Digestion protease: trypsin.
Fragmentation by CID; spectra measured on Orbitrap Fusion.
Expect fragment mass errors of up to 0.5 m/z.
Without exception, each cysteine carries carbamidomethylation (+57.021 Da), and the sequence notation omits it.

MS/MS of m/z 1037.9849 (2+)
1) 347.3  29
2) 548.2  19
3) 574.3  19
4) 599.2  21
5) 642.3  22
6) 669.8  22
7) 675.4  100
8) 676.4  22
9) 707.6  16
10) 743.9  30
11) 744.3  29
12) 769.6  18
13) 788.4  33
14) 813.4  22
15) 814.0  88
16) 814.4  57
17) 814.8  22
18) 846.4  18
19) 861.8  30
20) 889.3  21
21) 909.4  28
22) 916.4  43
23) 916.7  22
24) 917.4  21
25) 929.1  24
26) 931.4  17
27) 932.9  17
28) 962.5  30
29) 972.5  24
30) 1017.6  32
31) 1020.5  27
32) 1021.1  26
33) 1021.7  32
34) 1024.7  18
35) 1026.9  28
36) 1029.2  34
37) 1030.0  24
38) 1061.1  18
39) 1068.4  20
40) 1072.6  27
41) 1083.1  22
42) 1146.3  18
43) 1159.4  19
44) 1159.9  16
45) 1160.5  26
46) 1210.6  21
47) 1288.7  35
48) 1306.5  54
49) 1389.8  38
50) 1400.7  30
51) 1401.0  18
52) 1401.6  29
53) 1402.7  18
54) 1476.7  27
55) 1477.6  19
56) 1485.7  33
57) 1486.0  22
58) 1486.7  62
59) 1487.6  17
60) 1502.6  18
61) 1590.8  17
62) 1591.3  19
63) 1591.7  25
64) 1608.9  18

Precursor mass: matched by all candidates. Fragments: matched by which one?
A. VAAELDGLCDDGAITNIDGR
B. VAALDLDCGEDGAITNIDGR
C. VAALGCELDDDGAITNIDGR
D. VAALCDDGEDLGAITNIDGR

Choose A, VAAELDGLCDDGAITNIDGR.

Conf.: secure
Identified fragments: 347.3: y3 | 574.3: y5 | 599.2: b6 | 675.4: y6 | 676.4: y6 isotope | 769.6: b8 | 788.4: y7 | 916.4: y9 | 1029.2: precursor-H2O²⁺ | 1159.4: b11 | 1306.5: y12 | 1400.7: b14 | 1476.7: y14 | 1477.6: y14 isotope | 1591.7: y15